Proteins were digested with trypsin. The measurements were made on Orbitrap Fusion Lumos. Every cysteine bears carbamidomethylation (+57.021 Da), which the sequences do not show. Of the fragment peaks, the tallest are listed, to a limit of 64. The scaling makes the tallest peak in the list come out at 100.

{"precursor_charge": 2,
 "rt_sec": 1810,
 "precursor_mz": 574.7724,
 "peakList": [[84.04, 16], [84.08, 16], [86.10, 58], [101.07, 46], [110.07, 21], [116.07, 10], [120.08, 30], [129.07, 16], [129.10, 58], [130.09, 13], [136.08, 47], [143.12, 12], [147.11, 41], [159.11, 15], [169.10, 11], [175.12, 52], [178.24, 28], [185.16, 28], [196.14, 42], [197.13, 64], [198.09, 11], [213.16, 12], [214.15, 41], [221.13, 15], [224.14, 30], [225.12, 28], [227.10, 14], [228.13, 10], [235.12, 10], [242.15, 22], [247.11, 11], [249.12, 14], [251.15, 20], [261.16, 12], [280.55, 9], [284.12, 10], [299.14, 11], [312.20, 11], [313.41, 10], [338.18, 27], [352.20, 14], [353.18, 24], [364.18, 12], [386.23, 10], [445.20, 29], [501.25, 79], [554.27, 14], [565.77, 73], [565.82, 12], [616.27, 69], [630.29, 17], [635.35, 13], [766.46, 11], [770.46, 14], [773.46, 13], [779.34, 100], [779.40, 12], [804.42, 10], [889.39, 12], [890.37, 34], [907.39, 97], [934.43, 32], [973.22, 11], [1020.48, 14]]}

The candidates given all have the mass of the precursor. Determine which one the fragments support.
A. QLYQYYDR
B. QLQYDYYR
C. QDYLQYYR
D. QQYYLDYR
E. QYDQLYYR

The answer is B. Matched fragment ions of the b and y series: 5 for A, 8 for B, 4 for C, 3 for D and 4 for E.

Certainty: secure
Peak assignments: 84.04 is immonium Q-NH3 | 86.10 is immonium L/I | 101.07 is a1 | 136.08 is immonium Y | 175.12 is y1 | 214.15 is a2 | 224.14 is b2-H2O | 225.12 is b2-NH3 | 242.15 is b2 | 338.18 is y2 | 352.20 is b3-H2O | 353.18 is b3-NH3 | 445.20 is y6-H2O++ | 501.25 is y3 | 565.77 is parent-H2O++ | 616.27 is y4 | 630.29 is b5-H2O | 779.34 is y5 | 889.39 is y6-H2O | 890.37 is y6-NH3 | 907.39 is y6 | 1020.48 is y7